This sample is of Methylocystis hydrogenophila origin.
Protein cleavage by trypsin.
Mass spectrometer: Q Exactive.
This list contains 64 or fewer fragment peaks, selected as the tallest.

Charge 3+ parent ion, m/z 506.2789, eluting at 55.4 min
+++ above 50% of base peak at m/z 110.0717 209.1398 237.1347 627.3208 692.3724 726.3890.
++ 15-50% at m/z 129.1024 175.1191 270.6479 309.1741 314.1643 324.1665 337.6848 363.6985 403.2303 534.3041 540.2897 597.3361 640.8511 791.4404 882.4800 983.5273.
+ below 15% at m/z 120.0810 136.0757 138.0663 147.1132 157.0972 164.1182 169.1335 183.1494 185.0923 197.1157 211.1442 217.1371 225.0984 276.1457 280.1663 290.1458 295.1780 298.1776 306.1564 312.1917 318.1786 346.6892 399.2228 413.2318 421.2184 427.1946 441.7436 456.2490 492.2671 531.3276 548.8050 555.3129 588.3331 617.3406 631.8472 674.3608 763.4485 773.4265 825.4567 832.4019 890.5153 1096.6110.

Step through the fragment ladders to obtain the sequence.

The precursor sits at m/z 506.2789 with charge 3+, so the neutral mass is 1515.815 Da.

y series, C-terminal end first, starting from the mass of water plus a proton (19.018):
y1 175.1191: +156.1013 = R
y2 290.1458: +115.0267 = D
y3 403.2303: +113.0845 = L/I
y4 540.2897: +137.0594 = H
y5 627.3208: +87.0311 = S
y6 726.3890: +99.0682 = V
y7 825.4567: +99.0677 = V
y8 882.4800: +57.0233 = G
y9 983.5273: +101.0473 = T
y10 1096.6110: +113.0837 = L/I
From the end of the y ladder to the whole peptide (MH+): 420.21 = an unread stretch

For the b series, read from the N-terminus and start from a proton (1.007):
b2 237.1347: +236.1274 = a gap, perhaps H + V
b3 324.1665: +87.0318 = S
b4 421.2184: +97.0519 = P
b5 534.3041: +113.0857 = L/I
b7 692.3724: +158.0683 = a gap, perhaps A + S, or G + T
b8 791.4404: +99.0680 = V
b9 890.5153: +99.0749 = V

That gives {236.1274}SPLTGVVSHLDR; these steps do not settle the rest. Read L as L or I.

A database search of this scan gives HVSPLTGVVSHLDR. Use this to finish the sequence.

236.1274: HV, 236.127 by calculation
Peptide mass: 1515.816 Da (calculated).

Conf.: almost certain, 99%
Ion assignments: 175.12 = y1, 290.15 = y2, 403.23 = y3, 540.29 = y4, 270.65 = y4^2, 627.32 = y5, 314.16 = y5^2, 726.39 = y6, 363.70 = y6^2, 825.46 = y7, 413.23 = y7^2, 882.48 = y8, 441.74 = y8^2, 983.53 = y9, 492.27 = y9^2, 1096.61 = y10, 548.81 = y10^2, 597.34 = y11^2, 640.85 = y12^2, 237.13 = b2, 324.17 = b3, 421.22 = b4, 534.30 = b5, 318.18 = b6^2, 692.37 = b7, 346.69 = b7^2, 791.44 = b8, 890.52 = b9, 588.33 = y11-18^2, 631.85 = y12-18^2, 306.16 = b3-18, 617.34 = b6-18, 309.17 = b6-18^2, 674.36 = b7-18, 337.68 = b7-18^2, 773.43 = b8-18, 209.14 = a2, 763.45 = a8, 129.10 = GV-28 internal, 157.10 = GV internal, 183.15 = PL-28 internal, 185.09 = SP internal, 211.14 = PL internal, 225.10 = SH internal, 280.17 = SPL-18 internal, 298.18 = SPL internal, 312.19 = PLT internal, 399.22 = SPLT internal, 110.07 = imm. H